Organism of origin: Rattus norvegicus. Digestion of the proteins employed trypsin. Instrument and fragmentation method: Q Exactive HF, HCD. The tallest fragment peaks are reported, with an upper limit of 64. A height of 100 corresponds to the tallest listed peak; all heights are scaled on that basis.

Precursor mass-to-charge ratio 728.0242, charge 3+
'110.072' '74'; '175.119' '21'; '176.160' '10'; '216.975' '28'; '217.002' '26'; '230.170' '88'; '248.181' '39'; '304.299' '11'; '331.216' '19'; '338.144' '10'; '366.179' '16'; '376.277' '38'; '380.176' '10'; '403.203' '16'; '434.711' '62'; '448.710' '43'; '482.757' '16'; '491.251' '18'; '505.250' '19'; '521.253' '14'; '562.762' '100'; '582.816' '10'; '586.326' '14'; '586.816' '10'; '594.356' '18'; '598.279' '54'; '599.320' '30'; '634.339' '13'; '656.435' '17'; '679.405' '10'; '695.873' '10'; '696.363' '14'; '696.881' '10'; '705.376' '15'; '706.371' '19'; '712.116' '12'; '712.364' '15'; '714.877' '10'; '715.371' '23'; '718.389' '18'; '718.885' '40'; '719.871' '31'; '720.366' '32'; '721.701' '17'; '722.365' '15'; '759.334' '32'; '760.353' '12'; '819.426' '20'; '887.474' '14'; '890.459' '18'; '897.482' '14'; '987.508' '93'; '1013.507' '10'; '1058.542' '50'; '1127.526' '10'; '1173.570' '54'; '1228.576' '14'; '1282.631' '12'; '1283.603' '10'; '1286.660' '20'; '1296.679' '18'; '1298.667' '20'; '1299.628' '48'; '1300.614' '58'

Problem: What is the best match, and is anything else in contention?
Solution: [+229.1629]-TMHC[+57.0215]HLDAPANAISVC[+57.0215]R 99%

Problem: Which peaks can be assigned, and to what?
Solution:
imm. H: 110.072
y1: 175.119
tag ion: 230.170
b1: 331.216
int(HLD): 366.179
b4^2: 380.176
b5^2: 448.710
b6^2: 505.250
y4: 521.253
b7^2: 562.762
b8^2: 598.279
b3: 599.320
y5: 634.339
y6: 705.376
y13^2: 712.364
y7: 819.426
y8: 890.459
y9: 987.508
y10: 1058.542
y11: 1173.570
y12: 1286.660

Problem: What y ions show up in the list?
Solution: y1, y4, y5, y6, y7, y8, y9, y10, y11, y12 and y13.

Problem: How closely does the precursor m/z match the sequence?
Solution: Theoretical m/z 728.0221; mass error +2.9 ppm.

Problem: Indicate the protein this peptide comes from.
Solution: GATOR2 complex protein WDR24 (Wdr24, A0A8I6AND7), residues 20 to 36.